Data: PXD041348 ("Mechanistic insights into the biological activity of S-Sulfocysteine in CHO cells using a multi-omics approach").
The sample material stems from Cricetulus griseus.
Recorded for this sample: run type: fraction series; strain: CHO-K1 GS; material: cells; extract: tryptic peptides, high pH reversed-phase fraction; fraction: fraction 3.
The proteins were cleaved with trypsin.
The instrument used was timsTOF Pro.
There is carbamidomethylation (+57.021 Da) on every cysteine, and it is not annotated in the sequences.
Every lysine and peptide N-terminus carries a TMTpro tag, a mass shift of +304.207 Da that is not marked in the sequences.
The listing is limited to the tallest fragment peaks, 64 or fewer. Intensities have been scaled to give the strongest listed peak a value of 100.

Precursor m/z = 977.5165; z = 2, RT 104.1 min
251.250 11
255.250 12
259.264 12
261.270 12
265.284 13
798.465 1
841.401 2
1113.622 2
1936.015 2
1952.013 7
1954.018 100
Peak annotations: 798.465 is y4, 841.401 is b5, 1113.622 is y7, 1954.018 is prec
Assignment: CSTSTPAFFAEK
Confidence: weak
Lower-ranked matches: none found